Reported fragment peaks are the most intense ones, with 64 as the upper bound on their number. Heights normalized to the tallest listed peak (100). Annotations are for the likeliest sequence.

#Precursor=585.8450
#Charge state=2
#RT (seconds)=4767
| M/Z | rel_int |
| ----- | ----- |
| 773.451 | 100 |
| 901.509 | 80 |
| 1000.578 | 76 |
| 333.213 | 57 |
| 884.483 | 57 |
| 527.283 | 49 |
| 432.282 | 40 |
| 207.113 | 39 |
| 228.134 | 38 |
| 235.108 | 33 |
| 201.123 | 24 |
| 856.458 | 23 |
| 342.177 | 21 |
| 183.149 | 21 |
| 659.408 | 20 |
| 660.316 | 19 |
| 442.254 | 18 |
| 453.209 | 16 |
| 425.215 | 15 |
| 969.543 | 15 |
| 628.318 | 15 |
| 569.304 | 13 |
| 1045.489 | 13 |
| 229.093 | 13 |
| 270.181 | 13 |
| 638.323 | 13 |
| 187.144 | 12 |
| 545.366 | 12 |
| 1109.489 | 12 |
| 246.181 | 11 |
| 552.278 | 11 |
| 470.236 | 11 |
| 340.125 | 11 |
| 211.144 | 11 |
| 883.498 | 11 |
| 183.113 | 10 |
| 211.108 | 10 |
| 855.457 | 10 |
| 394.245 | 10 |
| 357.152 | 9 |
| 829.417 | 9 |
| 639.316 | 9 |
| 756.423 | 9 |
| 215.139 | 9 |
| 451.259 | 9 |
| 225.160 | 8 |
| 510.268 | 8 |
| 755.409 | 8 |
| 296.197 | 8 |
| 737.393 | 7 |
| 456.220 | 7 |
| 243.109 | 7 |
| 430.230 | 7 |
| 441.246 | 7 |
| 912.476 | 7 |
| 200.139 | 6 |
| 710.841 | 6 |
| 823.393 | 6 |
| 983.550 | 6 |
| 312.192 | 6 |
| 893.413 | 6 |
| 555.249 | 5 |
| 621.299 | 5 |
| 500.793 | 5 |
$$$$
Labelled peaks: int VQ-CO (200.139), int VQ (228.134), int NN (229.093), int QN (243.109), y2 (246.181), b3 (270.181), y3 (333.213), int VQN (342.177), int QNN (357.152), y4 (432.282), int VVQN (441.246), y8-H2O++ (442.254), y8++ (451.259), int VQNN (456.220), int QNNI (470.236), y9++ (500.793), y5 (545.366), y6 (659.408), y7-NH3 (756.423), y7 (773.451), y8-H2O (883.498), y8-NH3 (884.483), y8 (901.509), y9-NH3 (983.550), y9 (1000.578)
Putative peptide: AVVQNNIVSVK
Confidence: high
Close rivals: nothing close
Mass error: -1.2 ppm; Intensity explained: 55%; Source protein: Sulfur oxidation protein SoxZ (soxZ, Q8KDM8); Location: 5-15; Protein's organism: Chlorobaculum tepidum

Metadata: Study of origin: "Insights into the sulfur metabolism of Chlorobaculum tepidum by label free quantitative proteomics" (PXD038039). Sample: Chlorobaculum tepidum TLS. Sample conditions: material: whole cell lysate; time: 20 hours post incubation. Protease: trypsin. Precursor fragmentation: HCD.